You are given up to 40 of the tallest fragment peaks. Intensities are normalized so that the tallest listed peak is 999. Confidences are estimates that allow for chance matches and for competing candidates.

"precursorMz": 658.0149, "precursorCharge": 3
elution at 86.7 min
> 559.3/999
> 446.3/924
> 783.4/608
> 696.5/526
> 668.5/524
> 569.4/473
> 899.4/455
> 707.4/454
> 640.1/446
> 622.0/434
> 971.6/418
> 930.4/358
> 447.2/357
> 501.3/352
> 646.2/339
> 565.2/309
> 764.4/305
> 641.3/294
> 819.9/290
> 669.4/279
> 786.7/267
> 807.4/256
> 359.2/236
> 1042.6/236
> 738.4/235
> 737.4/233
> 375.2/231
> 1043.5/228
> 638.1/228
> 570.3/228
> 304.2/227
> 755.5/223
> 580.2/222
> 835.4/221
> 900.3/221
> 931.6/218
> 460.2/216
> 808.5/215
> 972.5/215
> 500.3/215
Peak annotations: 304.2 -> y(2) +ER; 375.2 -> y(3) +A; 446.3 -> y(4) +A; 559.3 -> y(5) +L; 696.5 -> y(6) +H; 783.4 -> y(7) +S; 930.4 -> y(8) +F; 501.3 -> y(9)²⁺ +A; 569.4 -> b(5); 668.5 -> b(6) +V; 755.5 -> b(7) +S; 971.6 -> b(9) +TD; 1042.6 -> b(10) +A; 707.4 -> b(13)²⁺ +FSH; 764.4 -> b(14)²⁺ +L; 835.4 -> b(16)²⁺ +AA; 899.4 -> b(17)²⁺ +E; 737.4 -> b(7)-H2O; 738.4 -> b(7)-NH3; 447.2 -> y(4)+i; 570.3 -> b(5)+i; 669.4 -> b(6)+i; 931.6 -> y(8)+i; 972.5 -> b(9)+i
Peptide call: RVEALVSTDAFSHLAAER
Est. probability: 0.99
Close rivals: none
Molecular formula: C85H138N26O28 | Precursor error: +2.8 ppm | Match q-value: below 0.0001 | Protein's organism: Cutibacterium granulosum

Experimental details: This sample is of Cutibacterium granulosum DSM 20700 origin. Digestion protease: trypsin. The peptide ions were fragmented by CID; the mass spectrometer was Orbitrap Fusion Lumos. MS2 resolution: low (0.5 m/z tolerance).